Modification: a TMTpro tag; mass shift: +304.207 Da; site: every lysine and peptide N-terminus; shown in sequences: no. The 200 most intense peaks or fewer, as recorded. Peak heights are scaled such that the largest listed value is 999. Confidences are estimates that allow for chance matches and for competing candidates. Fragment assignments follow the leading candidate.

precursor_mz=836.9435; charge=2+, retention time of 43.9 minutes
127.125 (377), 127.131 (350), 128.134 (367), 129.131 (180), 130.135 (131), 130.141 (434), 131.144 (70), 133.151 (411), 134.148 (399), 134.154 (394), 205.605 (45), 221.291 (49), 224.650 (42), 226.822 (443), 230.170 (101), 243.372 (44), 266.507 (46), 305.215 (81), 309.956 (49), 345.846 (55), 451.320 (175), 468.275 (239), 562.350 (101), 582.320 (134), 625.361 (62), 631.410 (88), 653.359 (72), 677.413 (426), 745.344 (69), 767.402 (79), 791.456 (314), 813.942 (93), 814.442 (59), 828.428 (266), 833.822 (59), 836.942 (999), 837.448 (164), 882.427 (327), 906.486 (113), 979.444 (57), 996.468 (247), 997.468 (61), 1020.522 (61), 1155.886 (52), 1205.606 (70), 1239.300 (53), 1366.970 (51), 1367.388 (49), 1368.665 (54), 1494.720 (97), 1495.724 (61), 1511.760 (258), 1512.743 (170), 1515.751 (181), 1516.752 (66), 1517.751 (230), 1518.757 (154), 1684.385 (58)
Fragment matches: 451.320 y1 +K | 677.413 y3 +PT[+27.9949] | 791.456 y4 +N | 906.486 y5 +D | 1020.522 y6 +N | 1205.606 y8 +NA | 468.275 b1 +Y | 582.320 b2 +N | 653.359 b3 +A | 767.402 b4 +N | 882.427 b5 +D | 996.468 b6 +N | 562.350 y2-H2O | 979.444 b6-NH3 | 625.361 a3 | 828.428 p-NH3²⁺ | 836.942 p²⁺ | 305.215 tag ion | 127.125 reporter ion | 127.131 reporter ion | 128.134 reporter ion | 129.131 reporter ion | 130.135 reporter ion | 130.141 reporter ion | 131.144 reporter ion | 133.151 reporter ion | 134.148 reporter ion | 134.154 reporter ion | 837.448 p²⁺ 13C | 997.468 b6 13C
ID: YNANDNPT[+27.9949]K
Match probability: 90%
Modifications: formylation on T8
Calculated mass: 1671.8713 Da
Precursor error: +0.7 ppm
Explained intensity: 72%
Cleavages seen: 7 of 8
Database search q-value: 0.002

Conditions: The protease here was trypsin. Analysis was carried out on Orbitrap Fusion Lumos.